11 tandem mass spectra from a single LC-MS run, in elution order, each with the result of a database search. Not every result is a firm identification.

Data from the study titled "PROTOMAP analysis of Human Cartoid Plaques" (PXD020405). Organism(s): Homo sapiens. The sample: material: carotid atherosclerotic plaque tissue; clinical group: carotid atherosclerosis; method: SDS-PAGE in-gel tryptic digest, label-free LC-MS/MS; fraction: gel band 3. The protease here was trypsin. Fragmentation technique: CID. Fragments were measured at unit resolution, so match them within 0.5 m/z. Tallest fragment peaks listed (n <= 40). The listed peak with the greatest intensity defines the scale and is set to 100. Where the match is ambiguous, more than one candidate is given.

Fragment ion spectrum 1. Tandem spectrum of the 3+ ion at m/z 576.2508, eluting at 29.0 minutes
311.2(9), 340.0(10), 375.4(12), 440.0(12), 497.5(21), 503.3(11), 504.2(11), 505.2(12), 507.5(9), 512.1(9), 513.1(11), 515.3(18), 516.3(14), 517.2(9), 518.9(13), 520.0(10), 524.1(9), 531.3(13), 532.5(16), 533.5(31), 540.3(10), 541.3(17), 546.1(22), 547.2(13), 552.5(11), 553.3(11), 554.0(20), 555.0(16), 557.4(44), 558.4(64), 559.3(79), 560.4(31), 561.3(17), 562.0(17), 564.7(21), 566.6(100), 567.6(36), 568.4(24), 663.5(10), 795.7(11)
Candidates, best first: no reliable match

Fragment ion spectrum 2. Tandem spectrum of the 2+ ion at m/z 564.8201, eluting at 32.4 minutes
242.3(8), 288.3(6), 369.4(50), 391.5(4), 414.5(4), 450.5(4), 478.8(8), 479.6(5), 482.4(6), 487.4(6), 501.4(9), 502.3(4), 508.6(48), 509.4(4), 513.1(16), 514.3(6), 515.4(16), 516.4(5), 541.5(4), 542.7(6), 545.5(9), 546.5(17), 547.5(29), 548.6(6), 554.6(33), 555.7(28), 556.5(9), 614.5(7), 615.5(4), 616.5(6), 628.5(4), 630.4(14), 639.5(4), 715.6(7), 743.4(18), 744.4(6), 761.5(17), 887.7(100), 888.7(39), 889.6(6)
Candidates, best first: not identified

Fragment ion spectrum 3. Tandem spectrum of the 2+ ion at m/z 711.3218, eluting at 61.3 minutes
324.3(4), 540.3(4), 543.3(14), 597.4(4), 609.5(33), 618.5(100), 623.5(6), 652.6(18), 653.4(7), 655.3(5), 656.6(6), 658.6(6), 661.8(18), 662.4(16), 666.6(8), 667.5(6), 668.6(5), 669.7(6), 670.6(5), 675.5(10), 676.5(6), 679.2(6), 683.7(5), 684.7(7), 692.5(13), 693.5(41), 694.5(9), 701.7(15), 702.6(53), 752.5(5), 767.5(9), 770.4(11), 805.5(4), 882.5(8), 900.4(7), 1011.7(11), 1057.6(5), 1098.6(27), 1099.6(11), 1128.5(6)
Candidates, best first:
- VSHSEDDC(+71.04)LAFK (moderate, 70%)
- anything else (very low, 30%)
Fragment annotation: 324.3: b3 | 540.3: b5 | 609.5: y10-H2O++ | 618.5: y10++ | 652.6: y5 | 655.3: b6 | 661.8: y11++ | 702.6: precursor-H2O++ | 752.5: b7-H2O | 767.5: y6 | 770.4: b7 | 882.5: y7 | 1011.7: y8 | 1057.6: b9 | 1098.6: y9 | 1099.6: y9 M+1 | 1128.5: b10

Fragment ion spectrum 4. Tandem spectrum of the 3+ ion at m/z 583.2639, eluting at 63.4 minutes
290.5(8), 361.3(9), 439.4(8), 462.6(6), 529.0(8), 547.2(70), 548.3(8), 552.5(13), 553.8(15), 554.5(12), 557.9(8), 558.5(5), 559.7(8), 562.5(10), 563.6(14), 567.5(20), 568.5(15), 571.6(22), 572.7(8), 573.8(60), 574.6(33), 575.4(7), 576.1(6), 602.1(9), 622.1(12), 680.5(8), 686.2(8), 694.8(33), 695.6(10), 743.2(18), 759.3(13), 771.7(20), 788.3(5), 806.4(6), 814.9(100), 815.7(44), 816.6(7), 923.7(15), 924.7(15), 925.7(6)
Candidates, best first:
- C(+71.04)GEGQVC(+57.02)HNLPGSYR (very low, 30%)
- anything else (moderate, 70%)
Fragment annotation: 290.5: y5++ | 361.3: b3 | 552.5: y9++ | 602.1: y10++ | 694.8: y12++ | 759.3: y13++ | 806.4: y7

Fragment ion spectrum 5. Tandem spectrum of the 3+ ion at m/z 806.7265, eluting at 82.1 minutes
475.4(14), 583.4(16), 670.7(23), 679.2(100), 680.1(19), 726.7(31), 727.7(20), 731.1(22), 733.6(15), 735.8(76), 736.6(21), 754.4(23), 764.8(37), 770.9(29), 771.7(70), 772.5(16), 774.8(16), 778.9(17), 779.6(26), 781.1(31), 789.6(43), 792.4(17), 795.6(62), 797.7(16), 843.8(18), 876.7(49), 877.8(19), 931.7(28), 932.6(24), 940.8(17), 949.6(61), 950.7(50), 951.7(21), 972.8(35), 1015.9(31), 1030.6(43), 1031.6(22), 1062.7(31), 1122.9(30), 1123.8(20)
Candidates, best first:
- KGC(+71.04)QQGQGAEINAISENTETLR (very low, 30%)
- anything else (moderate, 70%)
Fragment annotation: 475.4: y8++ | 679.2: b13++ | 733.6: y6 | 735.8: b14++ | 778.9: b15++ | 781.1: y14++ | 843.8: b16++ | 949.6: y8 | 1015.9: b19++ | 1062.7: y9 | 1122.9: b21++

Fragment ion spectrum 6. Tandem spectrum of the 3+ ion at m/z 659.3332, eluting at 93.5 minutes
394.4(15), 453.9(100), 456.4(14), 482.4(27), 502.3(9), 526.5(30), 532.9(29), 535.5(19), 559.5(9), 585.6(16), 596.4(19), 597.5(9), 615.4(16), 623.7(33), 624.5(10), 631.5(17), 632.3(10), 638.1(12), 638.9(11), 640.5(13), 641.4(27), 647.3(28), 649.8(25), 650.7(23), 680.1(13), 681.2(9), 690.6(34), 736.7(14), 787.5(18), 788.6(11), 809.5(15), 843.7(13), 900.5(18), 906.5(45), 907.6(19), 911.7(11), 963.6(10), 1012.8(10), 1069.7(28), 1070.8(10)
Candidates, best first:
- SGKPLLPFATGPPTEC(+57.02)M(+15.99)R via the M+1 peak (moderate, 80%)
- SGKPLLPFATGPP(+15.99)TEC(+57.02)MR via the M+1 peak (very low, 15%)
The doubt is over which residue is modified.
Organism: Homo sapiens
Fragment annotation under the best match: 453.9: y7++ | 456.4: b9++ | 482.4: y3 | 526.5: b11-H2O++ | 532.9: y9++ | 535.5: b11++ | 559.5: y10-H2O++ | 596.4: b6 | 597.5: b6 M+1 | 623.7: b13-H2O++ | 690.6: y12++ | 809.5: y6 | 906.5: y7 | 907.6: y7 M+1 | 911.7: b9 | 963.6: y8 | 1012.8: b10 | 1069.7: b11 | 1070.8: b11 M+1

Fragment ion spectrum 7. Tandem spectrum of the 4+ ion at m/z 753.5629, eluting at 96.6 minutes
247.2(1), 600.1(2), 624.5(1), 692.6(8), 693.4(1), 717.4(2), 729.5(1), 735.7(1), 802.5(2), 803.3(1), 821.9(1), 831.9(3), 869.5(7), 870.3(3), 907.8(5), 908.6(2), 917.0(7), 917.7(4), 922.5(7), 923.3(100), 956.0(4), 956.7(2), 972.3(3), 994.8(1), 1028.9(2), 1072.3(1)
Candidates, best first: no confident match

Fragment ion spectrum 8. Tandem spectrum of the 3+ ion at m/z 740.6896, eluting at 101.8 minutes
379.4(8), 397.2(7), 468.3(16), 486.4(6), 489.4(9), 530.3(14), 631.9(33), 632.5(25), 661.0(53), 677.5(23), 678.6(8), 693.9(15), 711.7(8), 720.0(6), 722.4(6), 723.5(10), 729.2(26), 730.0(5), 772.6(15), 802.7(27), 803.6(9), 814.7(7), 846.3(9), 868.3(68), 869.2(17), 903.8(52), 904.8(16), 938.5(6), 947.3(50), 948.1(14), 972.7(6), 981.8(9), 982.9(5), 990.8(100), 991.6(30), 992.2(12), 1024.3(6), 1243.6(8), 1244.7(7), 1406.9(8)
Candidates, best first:
- (+27.99)-IVSSAMEPDREYHFGQAVR (high, 85%)
- anything else (very low, 15%)
Mass error: +1.8 ppm
Cleavages seen: 10 of 18
Organism: Homo sapiens
Fragment annotation: 397.2: b4-H2O | 468.3: b5-H2O | 486.4: b5 | 489.4: y8++ | 530.3: y5 | 631.9: y10++ or y16+++ | 661.0: y17+++ | 677.5: y6 | 678.6: y6 M+1 | 693.9: y18+++ | 772.6: b13++ | 802.7: y13++ | 814.7: y7 | 846.3: b14++ | 868.3: y14++ | 903.8: y15++ | 947.3: y16++ | 990.8: y17++ | 1243.6: b11 | 1406.9: b12

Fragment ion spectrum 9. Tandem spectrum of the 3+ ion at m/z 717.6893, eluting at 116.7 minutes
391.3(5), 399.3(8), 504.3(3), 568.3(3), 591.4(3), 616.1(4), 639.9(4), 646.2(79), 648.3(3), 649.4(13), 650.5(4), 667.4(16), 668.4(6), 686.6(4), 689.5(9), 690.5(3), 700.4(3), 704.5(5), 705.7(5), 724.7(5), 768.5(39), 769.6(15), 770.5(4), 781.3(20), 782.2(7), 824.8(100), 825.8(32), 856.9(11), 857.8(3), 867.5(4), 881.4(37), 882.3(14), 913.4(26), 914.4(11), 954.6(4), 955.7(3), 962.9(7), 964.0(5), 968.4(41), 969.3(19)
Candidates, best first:
- TDC(+71.04)LSLPSFENAIPMGEKK (low, 40%)
- anything else (low, 60%)
Fragment annotation: 391.3: b3 | 504.3: b4 | 591.4: b5 | 689.5: y6 | 690.5: y6 M+1 | 704.5: b6 | 724.7: y13++ | 781.3: y14++ | 824.8: y15++ | 881.4: y16++ | 968.4: y17++

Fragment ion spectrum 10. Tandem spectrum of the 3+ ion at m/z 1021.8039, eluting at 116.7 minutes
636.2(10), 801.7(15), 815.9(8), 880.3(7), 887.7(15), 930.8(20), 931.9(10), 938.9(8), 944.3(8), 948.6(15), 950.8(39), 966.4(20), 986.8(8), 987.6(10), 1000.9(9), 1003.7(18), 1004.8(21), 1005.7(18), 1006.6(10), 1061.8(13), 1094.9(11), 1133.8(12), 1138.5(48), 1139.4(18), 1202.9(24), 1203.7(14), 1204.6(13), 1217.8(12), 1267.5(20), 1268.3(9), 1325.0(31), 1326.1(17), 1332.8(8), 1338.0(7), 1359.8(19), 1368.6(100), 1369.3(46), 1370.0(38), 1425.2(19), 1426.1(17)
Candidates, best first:
- TNISDEESEQATEM(+15.99)LVHNAQN(+0.98)LMQSVK (low, 55%)
- TNISDEESEQATEM(+15.99)LVHNAQNLMQ(+0.98)SVK (very low, 20%)
- TNISDEESEQATEM(+15.99)LVHNAQ(+0.98)NLMQSVK (very low, 15%)
- TNISDEESEQATEM(+15.99)LVHN(+0.98)AQNLMQSVK (very low, 5%)
The doubt is over which residue is modified.
Organism: Homo sapiens
Fragment annotation under the best match: 636.2: y11++ | 815.9: y14++ | 880.3: y15++ | 930.8: y16++ | 948.6: y8 | 987.6: b9-H2O | 1094.9: y19++ | 1133.8: y10 | 1138.5: y20++ | 1202.9: y21++ | 1267.5: y22++ | 1325.0: y23++ | 1370.0: y12

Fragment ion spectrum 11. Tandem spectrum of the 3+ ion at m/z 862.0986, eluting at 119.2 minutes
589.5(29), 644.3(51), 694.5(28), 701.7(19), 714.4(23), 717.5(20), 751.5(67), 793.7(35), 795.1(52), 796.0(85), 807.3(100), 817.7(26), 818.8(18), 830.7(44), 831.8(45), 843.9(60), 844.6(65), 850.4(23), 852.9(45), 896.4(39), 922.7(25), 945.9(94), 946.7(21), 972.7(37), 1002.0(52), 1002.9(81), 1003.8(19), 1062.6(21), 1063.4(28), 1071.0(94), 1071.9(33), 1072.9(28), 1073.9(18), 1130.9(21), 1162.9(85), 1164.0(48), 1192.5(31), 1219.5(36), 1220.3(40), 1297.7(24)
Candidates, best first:
- AEDQHLVEMEDTLN(+0.98)KLQEAEIK (moderate, 70%)
- AEDQHLVEMEDTLNKLQEAEIK via the M+1 peak (very low, 15%)
Deamidation and a 13C precursor both add about 1 Da.
Organism: Homo sapiens
Fragment annotation under the best match: 589.5: y5 | 644.3: y11++ | 694.5: b6 | 717.5: y6 | 793.7: b7 | 830.7: y7 | 896.4: y15++ | 922.7: b8 | 945.9: y16++ | 1002.9: y17++ | 1063.4: b18++ | 1071.0: y18++ | 1297.7: b11